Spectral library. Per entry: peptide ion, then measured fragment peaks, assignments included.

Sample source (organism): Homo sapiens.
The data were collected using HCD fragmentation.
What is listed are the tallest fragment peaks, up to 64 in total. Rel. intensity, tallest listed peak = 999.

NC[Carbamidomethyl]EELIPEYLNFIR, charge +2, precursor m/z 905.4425
129.102 = 56
130.086 = 24
132.076 = 83
133.042 = 22 immonium C(cam)
136.075 = 66 immonium Y
147.112 = 42
175.118 = 71 y1
184.070 = 25
200.139 = 23 int. LN-CO
215.138 = 21 int. EL-CO
228.133 = 36 int. LN
243.133 = 29 int. EL
247.085 = 24 a2
258.053 = 50 b2-NH3
275.079 = 240 b2
288.202 = 37 y2
290.079 = 54 int. C[Carbamidomethyl]E
294.181 = 23
296.087 = 36
313.114 = 30
354.166 = 31 int. EEL-H2O
357.138 = 23
362.169 = 24
372.177 = 71 int. EEL
387.096 = 34 b3-NH3
404.121 = 117 b3
419.121 = 91 int. C[Carbamidomethyl]EE
452.249 = 31
452.321 = 44
498.130 = 27
499.115 = 22
515.145 = 23
516.138 = 72 b4-NH3
532.204 = 49 int. C[Carbamidomethyl]EEL
533.163 = 237 b4
538.217 = 21
549.315 = 24 y4
593.341 = 47
601.225 = 67
611.206 = 32
618.251 = 70 a5
628.233 = 50 b5-H2O
629.221 = 65 b5-NH3
646.247 = 225 b5
662.395 = 31 y5
714.305 = 35
731.328 = 24
742.309 = 21 b6-NH3
752.354 = 22
759.327 = 41 b6
809.374 = 101
825.456 = 57 y6
826.469 = 27
908.443 = 41
979.486 = 40
1023.573 = 27
1034.532 = 29 y8-NH3
1037.528 = 41
1051.552 = 999 y8
1136.606 = 30
1164.637 = 121 y9
1251.640 = 39
1277.728 = 39 y10
1379.693 = 22
Assignment confidence: very strong, 99%